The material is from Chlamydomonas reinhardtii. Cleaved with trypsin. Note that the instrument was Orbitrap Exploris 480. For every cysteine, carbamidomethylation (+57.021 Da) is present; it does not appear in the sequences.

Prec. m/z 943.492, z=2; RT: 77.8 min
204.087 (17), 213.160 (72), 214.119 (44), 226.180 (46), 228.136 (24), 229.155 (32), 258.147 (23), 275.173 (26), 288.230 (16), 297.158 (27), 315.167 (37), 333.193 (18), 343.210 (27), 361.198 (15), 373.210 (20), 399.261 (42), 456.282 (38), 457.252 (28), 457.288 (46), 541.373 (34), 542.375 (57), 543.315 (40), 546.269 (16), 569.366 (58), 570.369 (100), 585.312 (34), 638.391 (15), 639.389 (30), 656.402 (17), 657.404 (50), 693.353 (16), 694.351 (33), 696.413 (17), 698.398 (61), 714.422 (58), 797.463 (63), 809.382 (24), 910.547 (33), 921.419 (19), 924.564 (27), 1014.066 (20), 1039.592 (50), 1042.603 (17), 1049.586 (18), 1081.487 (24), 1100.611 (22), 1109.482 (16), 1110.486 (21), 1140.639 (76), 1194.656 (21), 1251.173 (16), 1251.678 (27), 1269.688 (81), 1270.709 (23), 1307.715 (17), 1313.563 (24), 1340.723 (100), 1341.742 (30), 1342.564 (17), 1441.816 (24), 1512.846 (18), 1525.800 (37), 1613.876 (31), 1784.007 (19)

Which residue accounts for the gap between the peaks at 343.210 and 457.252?
Difference 114.042, in line with asparagine (N) (residue mass 114.043).

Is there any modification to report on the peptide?
Modifications to report: none.

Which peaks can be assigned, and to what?
* 343.210 = y3
* 457.252 = y4
* 585.312 = y5
* 698.398 = y6
* 797.463 = y7
* 910.547 = y8
* 1039.592 = y9
* 1140.639 = y10
* 1269.688 = y11
* 1340.723 = y12
* 1525.800 = y14
* 214.119 = b3
* 546.269 = b6
* 1251.678 = y11-H2O

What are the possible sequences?
VGGFGQAETEIVLQNPAR
Estimated confidence: high, 99%
Alternative assignments: none found